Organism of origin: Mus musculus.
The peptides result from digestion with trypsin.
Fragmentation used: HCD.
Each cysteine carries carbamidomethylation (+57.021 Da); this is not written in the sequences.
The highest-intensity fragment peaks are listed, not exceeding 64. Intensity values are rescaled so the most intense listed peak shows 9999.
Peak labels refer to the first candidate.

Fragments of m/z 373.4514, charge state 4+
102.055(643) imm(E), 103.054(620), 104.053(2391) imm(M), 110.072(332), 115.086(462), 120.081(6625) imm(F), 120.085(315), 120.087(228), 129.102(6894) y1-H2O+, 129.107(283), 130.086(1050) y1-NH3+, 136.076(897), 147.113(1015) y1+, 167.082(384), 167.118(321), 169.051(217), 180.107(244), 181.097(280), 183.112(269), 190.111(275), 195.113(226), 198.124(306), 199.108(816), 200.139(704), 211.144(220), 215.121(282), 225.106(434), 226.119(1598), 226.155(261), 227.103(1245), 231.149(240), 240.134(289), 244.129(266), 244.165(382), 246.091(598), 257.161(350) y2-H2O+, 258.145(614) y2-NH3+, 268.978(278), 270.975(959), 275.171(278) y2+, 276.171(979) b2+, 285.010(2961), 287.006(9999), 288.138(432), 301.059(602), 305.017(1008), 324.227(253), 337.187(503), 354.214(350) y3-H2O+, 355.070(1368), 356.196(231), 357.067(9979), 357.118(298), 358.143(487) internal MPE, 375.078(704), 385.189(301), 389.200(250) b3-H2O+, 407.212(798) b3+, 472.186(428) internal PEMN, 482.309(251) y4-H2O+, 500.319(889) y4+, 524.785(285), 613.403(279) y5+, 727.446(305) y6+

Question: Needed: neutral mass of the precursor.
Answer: Mass (neutral) 1489.776 Da, computed as (m/z − 1.00728) × 4.

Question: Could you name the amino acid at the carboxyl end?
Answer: Lysine, K.

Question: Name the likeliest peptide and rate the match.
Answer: FKMPEMNIKPQK [high]

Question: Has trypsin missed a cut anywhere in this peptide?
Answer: Yes, 1: after K2.